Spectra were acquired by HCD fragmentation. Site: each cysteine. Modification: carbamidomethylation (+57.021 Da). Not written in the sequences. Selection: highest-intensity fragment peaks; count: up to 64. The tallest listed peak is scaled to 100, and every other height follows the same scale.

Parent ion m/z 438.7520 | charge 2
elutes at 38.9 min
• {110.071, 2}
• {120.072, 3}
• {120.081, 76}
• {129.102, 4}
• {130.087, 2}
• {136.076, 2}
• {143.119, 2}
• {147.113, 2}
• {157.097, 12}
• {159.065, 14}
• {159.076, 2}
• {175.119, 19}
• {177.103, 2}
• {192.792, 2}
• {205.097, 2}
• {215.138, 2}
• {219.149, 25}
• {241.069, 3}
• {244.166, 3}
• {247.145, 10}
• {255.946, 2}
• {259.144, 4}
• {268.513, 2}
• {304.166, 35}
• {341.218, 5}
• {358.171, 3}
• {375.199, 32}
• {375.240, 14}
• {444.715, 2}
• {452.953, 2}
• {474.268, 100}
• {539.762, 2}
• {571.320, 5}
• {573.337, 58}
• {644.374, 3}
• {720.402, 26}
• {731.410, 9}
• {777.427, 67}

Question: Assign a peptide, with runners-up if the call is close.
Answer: VGFVVAER, confident, 99%

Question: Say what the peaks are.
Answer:
  120.081 imm. F
  129.102 a2
  157.097 b2
  175.119 y1
  177.103 internal GF-CO
  205.097 internal GF
  219.149 internal FV-CO
  247.145 internal FV
  304.166 b3
  358.171 y3-NH3
  375.199 y3
  474.268 y4
  573.337 b6
  720.402 y6
  777.427 y7

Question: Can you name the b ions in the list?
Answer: b2, b3 and b6.

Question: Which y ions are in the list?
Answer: y1, y3, y4, y6 and y7.

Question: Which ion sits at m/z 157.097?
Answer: The peak at m/z 157.097 is b2: the first 2 residues (VG), charge 1+.

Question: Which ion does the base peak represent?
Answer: The peak at m/z 474.268 is y4: the last 4 residues (VAER), charge 1+.